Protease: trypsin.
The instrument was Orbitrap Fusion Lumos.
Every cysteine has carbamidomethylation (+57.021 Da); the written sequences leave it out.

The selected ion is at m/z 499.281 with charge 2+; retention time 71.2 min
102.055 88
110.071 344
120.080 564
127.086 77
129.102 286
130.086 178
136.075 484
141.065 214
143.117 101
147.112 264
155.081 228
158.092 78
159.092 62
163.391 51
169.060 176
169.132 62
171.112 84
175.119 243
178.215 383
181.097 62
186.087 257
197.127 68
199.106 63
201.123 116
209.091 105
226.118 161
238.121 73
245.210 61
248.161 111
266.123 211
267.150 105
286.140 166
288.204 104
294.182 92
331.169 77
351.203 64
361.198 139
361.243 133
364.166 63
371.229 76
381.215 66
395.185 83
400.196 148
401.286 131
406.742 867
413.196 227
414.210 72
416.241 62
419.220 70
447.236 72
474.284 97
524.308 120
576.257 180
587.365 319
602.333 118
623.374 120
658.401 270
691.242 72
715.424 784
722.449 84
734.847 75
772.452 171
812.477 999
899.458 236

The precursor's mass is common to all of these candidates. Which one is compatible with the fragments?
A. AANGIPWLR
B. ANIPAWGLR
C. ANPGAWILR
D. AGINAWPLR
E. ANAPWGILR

ANPGAWILR (C). Matched b and y ions stand at 4 for A, 6 for B, 9 for C, 2 for D and 7 for E.

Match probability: 99%
Peak identities: a2 (158.092) | immonium W (159.092) | b2-NH3 (169.060) | y1 (175.119) | b2 (186.087) | int. PGA (226.118) | y2 (288.204) | y3 (401.286) | y7++ (406.742) | y4 (587.365) | y5 (658.401) | y6 (715.424) | y7 (812.477)